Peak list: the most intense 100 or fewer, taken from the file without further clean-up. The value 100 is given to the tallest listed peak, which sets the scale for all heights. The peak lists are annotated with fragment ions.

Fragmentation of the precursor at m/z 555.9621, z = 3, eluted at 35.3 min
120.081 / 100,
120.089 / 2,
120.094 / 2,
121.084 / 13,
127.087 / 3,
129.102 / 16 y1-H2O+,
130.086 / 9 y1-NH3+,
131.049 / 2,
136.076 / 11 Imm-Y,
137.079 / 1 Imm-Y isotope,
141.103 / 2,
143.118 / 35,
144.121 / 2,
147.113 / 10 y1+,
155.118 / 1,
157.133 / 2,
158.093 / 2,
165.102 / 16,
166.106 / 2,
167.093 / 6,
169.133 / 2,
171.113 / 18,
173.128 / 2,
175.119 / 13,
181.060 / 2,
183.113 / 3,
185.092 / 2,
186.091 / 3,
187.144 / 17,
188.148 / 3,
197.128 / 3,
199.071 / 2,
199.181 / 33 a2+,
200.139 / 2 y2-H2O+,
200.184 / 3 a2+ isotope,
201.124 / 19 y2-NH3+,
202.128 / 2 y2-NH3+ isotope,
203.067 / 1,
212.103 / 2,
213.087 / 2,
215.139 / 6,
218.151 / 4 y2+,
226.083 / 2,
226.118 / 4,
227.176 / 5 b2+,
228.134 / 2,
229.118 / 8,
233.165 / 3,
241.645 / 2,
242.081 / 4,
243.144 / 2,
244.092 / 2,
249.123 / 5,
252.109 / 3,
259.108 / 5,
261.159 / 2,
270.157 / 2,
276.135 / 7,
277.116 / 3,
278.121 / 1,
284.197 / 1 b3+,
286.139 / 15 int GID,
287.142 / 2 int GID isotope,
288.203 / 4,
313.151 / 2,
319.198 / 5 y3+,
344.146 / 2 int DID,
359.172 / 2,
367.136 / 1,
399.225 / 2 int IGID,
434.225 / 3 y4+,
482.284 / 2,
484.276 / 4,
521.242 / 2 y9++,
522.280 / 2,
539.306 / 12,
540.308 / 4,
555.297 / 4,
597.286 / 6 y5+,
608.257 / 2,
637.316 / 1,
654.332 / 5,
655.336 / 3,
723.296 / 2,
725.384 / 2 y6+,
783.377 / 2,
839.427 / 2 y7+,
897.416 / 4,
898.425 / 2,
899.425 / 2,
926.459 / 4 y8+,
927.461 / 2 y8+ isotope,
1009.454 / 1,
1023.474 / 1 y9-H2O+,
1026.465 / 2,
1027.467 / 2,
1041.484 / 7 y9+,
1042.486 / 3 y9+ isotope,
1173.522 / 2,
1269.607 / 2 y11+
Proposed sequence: IIGIDIDSNKYDTAK (firm)
Mass error: +1.4 ppm; Matched intensity: 31%; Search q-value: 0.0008; Observed mass: 1664.864 Da; Stretches of unproven order: D5-I6

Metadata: Peptides were produced with trypsin as the protease. Ion dissociation was performed by HCD.